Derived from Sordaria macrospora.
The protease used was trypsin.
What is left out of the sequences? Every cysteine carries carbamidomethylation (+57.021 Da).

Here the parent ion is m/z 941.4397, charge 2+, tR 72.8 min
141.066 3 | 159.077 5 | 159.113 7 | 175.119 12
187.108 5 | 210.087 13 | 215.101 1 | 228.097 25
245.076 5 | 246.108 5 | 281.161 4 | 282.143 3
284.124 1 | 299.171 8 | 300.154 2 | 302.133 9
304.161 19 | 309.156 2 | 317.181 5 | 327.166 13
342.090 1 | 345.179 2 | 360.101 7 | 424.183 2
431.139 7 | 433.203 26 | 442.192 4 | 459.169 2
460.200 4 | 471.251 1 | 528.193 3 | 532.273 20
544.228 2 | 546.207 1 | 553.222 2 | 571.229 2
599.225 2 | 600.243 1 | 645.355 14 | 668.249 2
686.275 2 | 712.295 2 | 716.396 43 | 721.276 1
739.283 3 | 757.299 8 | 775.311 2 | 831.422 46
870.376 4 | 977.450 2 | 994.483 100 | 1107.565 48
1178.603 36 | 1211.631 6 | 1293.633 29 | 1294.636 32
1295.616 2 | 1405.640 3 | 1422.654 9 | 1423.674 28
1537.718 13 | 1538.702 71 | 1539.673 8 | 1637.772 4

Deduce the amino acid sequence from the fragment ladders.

The 2+ precursor ion, m/z 941.4397, has neutral mass 1880.865 Da.

y-ion series, C-terminus onward, starting at 19.018 (water plus a proton):
y1 175.119: +156.101 = R
y2 304.161: +129.042 = E
y3 433.203: +129.042 = E
y4 532.273: +99.070 = V
y5 645.355: +113.082 = L/I
y6 716.396: +71.041 = A
y7 831.422: +115.026 = D
y8 994.483: +163.061 = Y
y9 1107.565: +113.082 = L/I
y10 1178.603: +71.038 = A
y11 1293.633: +115.030 = D
y13 1537.718: +244.085 = a gap that could be D + E, or M(+15.99) + P
From the last y ion up to MH+: 344.15 = an unassigned stretch

Here is the b series, read from the N-terminus and starting from a proton (1.007):
b2 159.077: +158.070 = a gap that could be A + S, or G + T
b3 246.108: +87.031 = S
b4 345.179: +99.071 = V
b5 460.200: +115.021 = D
b? 775.311: +315.111 = a gap that could be E + W

b 460.200 plus y 1293.633 differs from the neutral mass plus two protons by 129.05 = E

Result: (158.070 Da)SVDEDALYDALVEER, incomplete where a mass is shown. Leu and Ile weigh the same, so both are written L.

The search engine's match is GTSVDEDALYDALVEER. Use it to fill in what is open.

158.070 = GT (calculated 158.069)
Whole peptide: calculated 1880.864 Da, measured 1880.865.

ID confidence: 99%
Fragment matches:
| m/z | ion |
|---|---|
| 994.483 | y8 |
| 1107.565 | y9 |
| 831.422 | y7 |
| 716.396 | y6 |
| 1178.603 | y10 |
| 1294.636 | y11+i |
| 1293.633 | y11 |
| 433.203 | y3 |
| 228.097 | b3-H2O |
| 532.273 | y4 |
| 304.161 | y2 |
| 645.355 | y5 |
| 327.166 | b4-H2O |
| 1537.718 | y13 |
| 175.119 | y1 |
| 302.133 | int(SVD) |
| 757.299 | b8-H2O |
| 360.101 | int(DED) |
| 159.113 | int(SV-CO) |
| 431.139 | int(DEDA) |
| 187.108 | int(SV) |
| 159.077 | b2 |
| 317.181 | a4 |
| 245.076 | int(DE) |
| 246.108 | b3 |
| 442.192 | b5-H2O |
| 870.376 | b9-H2O |
| 460.200 | b5 |
| 1405.640 | y12-NH3 |
| 141.066 | b2-H2O |
| 977.450 | y8-NH3 |
| 775.311 | b8 |
| 571.229 | b6-H2O |
| 459.169 | int(VDED) |
| 300.154 | int(DAL) |
| 345.179 | b4 |
| 284.124 | int(SVD-H2O) |
| 215.101 | int(VD) |
| 342.090 | int(DED-H2O) |